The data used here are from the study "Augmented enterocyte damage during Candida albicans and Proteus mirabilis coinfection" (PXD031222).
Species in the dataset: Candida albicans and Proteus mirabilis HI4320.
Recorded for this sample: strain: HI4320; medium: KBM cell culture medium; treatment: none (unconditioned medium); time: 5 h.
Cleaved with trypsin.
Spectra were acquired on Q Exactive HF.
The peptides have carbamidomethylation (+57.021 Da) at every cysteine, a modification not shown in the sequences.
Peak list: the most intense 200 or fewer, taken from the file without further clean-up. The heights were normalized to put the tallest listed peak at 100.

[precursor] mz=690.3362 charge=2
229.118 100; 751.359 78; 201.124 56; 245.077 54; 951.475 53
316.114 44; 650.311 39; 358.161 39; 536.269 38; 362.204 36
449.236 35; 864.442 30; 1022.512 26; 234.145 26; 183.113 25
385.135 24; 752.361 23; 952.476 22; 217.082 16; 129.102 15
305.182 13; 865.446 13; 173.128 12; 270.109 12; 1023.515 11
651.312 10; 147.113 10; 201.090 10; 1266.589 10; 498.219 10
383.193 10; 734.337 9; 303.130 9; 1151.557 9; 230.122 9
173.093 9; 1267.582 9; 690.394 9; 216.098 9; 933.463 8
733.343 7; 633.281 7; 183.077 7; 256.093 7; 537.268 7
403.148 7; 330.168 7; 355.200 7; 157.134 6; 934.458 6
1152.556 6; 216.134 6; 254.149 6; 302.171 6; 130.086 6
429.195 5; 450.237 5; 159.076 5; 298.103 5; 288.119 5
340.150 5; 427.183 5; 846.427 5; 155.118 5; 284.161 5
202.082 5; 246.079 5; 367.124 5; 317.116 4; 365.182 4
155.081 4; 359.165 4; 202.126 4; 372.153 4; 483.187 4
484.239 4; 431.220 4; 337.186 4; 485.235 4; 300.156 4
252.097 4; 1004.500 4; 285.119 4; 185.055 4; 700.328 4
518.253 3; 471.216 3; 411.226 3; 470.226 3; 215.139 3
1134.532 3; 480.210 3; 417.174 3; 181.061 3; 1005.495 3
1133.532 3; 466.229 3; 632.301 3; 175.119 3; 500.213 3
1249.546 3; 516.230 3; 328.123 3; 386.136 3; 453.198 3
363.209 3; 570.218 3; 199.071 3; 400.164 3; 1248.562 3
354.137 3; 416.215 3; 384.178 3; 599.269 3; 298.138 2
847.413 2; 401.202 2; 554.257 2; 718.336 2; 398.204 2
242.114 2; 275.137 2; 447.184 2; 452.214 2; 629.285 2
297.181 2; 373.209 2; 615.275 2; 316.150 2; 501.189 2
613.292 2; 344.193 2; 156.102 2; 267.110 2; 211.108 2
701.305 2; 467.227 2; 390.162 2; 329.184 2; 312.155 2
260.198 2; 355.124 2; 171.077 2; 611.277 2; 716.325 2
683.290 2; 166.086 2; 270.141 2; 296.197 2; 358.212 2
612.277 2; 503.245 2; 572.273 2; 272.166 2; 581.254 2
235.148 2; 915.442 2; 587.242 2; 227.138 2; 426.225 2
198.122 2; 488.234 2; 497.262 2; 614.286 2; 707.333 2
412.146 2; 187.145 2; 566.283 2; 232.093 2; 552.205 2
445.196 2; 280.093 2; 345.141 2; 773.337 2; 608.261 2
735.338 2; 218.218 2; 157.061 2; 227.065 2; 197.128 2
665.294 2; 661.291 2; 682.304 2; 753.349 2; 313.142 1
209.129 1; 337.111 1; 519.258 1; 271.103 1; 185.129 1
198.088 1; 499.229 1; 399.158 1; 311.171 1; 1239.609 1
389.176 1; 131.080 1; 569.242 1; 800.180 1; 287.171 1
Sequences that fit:
- IDEASLTNSSGASK: high
Chemical formula: C55H94N16O25; Monoisotopic mass: 1378.6576 Da; Mass error: +0.2 ppm; Bonds covered: 13 of 13; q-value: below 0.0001; Protein: Exported protein (PMI1297, B4EVY8); Position in protein: 348-361; Measured neutral mass: 1378.658 Da
Annotation:
* 129.102 = y1-H2O
* 130.086 = y1-NH3
* 131.080 = int AS-CO
* 147.113 = y1
* 159.076 = int AS
* 187.145 = int LT-CO
* 197.128 = int LT-H2O
* 198.088 = int TN-H2O
* 201.124 = a2
* 202.082 = int NS
* 202.126 = a2 isotope
* 211.108 = b2-H2O
* 215.139 = int LT
* 216.098 = int TN
* 216.134 = y2-H2O
* 217.082 = int DE-CO
* 227.065 = int DE-H2O
* 229.118 = b2
* 230.122 = b2 isotope
* 232.093 = int SSG
* 234.145 = y2
* 235.148 = y2 isotope
* 245.077 = int DE
* 246.079 = int DE isotope
* 270.109 = int EAS-H2O
* 284.161 = int SLT-H2O
* 285.119 = int TNS-H2O
* 287.171 = y3-H2O
* 288.119 = int EAS
* 298.103 = int DEA-H2O
* 302.171 = int SLT
* 303.130 = int TNS
* 305.182 = y3
* 311.171 = int LTN-H2O
* 316.114 = int DEA
* 317.116 = int DEA isotope
* 329.184 = int LTN
* 330.168 = a3
* 340.150 = b3-H2O
* 344.193 = y4-H2O
* 358.161 = b3
* 359.165 = b3 isotope
* 362.204 = y4
* 363.209 = y4 isotope
* 373.209 = int ASLT
* 390.162 = int TNSS
* 401.202 = a4
* 403.148 = int DEAS
* 416.215 = int SLTN
* 429.195 = b4
* 431.220 = y5-H2O
* 449.236 = y5
* 450.237 = y5 isotope
* 488.234 = a5
* 498.219 = b5-H2O
* 503.245 = y11-NH3++
* 516.230 = b5
* 518.253 = y6-H2O
* 519.258 = y6-H2O isotope
* 536.269 = y6
* 537.268 = y6 isotope
* 632.301 = y7-H2O
* 633.281 = y7-NH3
* 650.311 = y7
* 651.312 = y7 isotope
* 733.343 = y8-H2O
* 734.337 = y8-NH3
* 735.338 = y8-NH3 isotope
* 751.359 = y8
* 752.361 = y8 isotope
* 846.427 = y9-H2O
* 847.413 = y9-NH3
* 864.442 = y9
* 865.446 = y9 isotope
* 933.463 = y10-H2O
* 951.475 = y10
* 952.476 = y10 isotope
* 1004.500 = y11-H2O
* 1005.495 = y11-H2O isotope
* 1022.512 = y11
* 1023.515 = y11 isotope
* 1134.532 = y12-NH3
* 1151.557 = y12
* 1152.556 = y12 isotope
* 1248.562 = y13-H2O
* 1249.546 = y13-NH3
* 1266.589 = y13
* 1267.582 = y13 isotope